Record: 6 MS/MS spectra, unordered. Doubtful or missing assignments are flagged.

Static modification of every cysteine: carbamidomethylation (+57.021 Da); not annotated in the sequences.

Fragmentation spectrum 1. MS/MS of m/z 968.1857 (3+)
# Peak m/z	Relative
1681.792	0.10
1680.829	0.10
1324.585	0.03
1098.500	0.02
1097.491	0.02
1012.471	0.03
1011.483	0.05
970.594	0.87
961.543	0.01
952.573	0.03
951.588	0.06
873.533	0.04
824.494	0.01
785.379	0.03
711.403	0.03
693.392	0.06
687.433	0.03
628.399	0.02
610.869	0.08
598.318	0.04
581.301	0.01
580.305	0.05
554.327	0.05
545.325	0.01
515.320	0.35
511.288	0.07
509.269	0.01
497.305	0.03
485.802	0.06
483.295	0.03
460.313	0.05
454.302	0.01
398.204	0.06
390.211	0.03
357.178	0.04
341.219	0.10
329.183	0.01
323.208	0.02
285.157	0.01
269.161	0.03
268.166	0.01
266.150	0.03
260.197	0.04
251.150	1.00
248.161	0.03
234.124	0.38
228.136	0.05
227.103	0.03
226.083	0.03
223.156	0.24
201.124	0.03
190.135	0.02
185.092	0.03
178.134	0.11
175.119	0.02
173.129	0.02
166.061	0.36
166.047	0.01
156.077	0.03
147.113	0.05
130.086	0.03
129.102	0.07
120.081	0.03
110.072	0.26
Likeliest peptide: no confident match

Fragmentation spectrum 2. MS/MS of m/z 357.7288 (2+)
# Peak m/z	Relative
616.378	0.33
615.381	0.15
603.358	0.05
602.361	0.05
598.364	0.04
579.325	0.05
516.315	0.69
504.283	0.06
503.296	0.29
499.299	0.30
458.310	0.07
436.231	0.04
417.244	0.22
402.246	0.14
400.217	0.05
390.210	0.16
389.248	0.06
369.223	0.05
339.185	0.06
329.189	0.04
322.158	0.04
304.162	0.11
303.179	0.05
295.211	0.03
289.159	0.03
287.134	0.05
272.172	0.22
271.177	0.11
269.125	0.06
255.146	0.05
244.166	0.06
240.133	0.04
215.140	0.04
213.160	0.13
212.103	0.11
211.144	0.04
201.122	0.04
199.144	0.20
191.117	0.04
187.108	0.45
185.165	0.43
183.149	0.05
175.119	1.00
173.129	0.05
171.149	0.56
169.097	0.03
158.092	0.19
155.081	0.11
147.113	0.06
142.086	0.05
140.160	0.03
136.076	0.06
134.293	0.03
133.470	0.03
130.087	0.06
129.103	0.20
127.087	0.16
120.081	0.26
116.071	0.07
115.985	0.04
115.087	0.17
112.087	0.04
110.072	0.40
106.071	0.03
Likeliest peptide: VVSGKPK
Assignment confidence: very low
Next best: VVAAVQK, very low
Annotation for the first candidate:
y1+: 147.113
y2+: 244.166
y5+: 516.315
y6+: 615.381
b2+: 199.144
y1-H2O+: 129.103
y1-NH3+: 130.087
a2+: 171.149

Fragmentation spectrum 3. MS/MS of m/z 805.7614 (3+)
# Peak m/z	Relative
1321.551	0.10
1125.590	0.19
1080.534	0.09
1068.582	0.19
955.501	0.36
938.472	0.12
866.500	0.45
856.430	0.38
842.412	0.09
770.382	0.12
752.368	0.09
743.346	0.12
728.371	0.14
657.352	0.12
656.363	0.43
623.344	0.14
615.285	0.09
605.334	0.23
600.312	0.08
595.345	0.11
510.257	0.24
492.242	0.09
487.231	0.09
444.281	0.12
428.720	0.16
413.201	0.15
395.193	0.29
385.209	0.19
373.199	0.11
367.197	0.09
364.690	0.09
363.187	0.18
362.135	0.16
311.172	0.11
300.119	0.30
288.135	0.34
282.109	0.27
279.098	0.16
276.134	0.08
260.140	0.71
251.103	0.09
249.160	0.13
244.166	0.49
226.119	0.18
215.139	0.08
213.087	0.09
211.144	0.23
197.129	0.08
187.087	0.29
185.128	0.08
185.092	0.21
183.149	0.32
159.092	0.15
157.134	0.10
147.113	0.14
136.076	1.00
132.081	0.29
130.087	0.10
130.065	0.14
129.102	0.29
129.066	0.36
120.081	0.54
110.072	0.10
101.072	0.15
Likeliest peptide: none found

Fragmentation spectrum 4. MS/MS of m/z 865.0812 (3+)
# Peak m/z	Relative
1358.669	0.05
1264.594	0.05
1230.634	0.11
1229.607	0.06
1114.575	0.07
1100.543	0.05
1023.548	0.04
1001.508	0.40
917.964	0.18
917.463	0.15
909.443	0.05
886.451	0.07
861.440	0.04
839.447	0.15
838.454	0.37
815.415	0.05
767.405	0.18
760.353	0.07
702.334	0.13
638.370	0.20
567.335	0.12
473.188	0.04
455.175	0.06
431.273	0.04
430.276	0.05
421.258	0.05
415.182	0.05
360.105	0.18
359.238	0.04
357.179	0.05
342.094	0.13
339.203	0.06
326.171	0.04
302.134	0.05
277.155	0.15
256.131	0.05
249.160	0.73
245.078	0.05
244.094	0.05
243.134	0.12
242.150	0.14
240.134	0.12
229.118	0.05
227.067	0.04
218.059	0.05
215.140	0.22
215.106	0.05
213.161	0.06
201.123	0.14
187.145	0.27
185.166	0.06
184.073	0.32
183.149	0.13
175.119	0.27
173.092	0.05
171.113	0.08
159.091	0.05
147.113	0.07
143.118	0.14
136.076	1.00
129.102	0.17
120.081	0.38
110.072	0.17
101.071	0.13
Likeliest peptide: not identified

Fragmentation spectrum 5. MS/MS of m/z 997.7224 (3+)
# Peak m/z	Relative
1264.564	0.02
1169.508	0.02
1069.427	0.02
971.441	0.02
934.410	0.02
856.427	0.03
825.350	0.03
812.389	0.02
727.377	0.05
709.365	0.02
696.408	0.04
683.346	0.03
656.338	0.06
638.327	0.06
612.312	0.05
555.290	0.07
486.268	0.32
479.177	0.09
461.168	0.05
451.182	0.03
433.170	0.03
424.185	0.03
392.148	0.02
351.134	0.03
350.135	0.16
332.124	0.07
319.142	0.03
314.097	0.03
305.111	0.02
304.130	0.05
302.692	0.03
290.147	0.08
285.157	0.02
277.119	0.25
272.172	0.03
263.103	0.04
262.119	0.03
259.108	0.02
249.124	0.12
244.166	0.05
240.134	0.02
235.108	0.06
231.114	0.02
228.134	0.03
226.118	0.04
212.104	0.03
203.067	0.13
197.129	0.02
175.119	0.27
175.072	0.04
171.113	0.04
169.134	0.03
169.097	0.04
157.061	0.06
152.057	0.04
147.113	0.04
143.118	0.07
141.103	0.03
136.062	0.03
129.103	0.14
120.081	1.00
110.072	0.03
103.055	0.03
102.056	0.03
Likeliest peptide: none found

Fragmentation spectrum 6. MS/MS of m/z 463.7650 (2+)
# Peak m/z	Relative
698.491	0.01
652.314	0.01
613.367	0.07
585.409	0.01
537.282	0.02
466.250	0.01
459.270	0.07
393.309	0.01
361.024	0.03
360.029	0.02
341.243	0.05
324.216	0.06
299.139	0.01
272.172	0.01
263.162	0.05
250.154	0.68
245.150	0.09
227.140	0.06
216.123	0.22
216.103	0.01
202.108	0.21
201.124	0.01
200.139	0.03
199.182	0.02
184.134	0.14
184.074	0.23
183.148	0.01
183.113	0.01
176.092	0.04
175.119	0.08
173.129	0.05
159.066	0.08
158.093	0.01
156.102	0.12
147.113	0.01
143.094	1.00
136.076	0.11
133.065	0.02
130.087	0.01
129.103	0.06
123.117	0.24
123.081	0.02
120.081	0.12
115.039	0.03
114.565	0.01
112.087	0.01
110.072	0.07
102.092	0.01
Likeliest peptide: not identified

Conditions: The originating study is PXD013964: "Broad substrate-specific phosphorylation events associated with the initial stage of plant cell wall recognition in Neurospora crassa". The origin of the sample is Neurospora crassa. Proteolysis was carried out with trypsin. Instrument | Q Exactive.